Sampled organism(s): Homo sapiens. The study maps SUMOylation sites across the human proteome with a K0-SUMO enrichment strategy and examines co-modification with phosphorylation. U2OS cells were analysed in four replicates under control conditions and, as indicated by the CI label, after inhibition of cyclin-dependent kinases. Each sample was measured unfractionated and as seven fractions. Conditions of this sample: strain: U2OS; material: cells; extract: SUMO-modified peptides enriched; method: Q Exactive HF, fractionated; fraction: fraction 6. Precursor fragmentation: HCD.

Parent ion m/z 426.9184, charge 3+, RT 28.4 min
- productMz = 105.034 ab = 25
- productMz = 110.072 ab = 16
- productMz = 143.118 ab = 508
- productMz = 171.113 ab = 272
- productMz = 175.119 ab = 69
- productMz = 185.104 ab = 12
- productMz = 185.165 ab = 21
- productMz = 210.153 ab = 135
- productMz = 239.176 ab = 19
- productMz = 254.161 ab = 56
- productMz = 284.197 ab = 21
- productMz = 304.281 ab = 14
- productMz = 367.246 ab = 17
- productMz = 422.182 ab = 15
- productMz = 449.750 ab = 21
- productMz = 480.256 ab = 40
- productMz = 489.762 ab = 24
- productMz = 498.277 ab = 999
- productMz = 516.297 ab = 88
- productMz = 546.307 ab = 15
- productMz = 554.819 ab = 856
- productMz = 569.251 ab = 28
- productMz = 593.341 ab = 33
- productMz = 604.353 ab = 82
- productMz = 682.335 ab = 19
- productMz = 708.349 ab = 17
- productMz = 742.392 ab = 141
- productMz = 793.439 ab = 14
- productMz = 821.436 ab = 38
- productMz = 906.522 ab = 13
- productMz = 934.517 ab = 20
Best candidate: AVIPRPEPMLR
P(correct): 0.99
Not ruled out: none
Modifications: none; Calculated monoisotopic mass: 1277.7278 Da; Mass error: +4.3 ppm; Explained intensity: 88%; From protein: Spindlin interactor and repressor of chromatin-binding protein (SPINDOC, Q9BUA3); Species: Homo sapiens; Neutral mass: 1277.733 Da
Matched peaks: 175.119 y1; 516.297 y4; 742.392 y6; 449.750 y7++; 498.277 y8++; 554.819 y9++; 604.353 y10++; 171.113 b2; 284.197 b3; 489.762 y8-NH3++; 546.307 y9-NH3++; 143.118 a2; 254.161 internal PR; 367.246 internal IPR; 480.256 internal PRPE; 708.349 internal PRPEPM